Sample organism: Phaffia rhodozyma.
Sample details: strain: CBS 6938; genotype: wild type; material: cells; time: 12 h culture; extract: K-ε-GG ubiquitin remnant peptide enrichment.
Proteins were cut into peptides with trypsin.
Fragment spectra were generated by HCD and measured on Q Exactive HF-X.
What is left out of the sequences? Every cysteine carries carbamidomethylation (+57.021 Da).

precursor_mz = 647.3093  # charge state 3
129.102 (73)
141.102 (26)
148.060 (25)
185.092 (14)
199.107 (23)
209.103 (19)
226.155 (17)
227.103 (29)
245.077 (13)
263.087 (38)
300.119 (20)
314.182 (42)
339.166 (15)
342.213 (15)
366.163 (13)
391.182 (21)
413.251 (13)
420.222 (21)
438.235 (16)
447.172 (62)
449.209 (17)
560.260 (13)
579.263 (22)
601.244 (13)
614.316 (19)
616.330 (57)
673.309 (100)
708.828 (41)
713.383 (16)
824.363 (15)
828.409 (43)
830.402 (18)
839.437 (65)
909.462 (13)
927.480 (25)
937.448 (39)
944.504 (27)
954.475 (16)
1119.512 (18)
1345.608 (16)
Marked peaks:
* 148.060 = y1 +E
* 263.087 = y2 +D
* 447.172 = y4 +PS
* 209.103 = b2 +HA
* 579.263 = b7
* 824.363 = b10 +STG
* 937.448 = b11 +L
* 245.077 = y2-H2O
* 300.119 = internal PSD
* 413.251 = internal GLK(+114.04)
Best match: HAGAGGQSTGLK(+114.04)VTNPSDE, high, 90%
Mods: a diglycine remnant of ubiquitin on K12
Elemental formula: C78H126N26O32
Matched intensity: 24%
Cleavages seen: 7 of 18
Protein: 1,3-beta-glucan synthase/callose synthase catalytic subunit (A0A0F7SRW0)
Organism: Phaffia rhodozyma
Observed mass: 1938.906 Da
Order not fixed by the main ion series: H1-A2, G3-Q7, S8-G10, K12-N15, P16-S17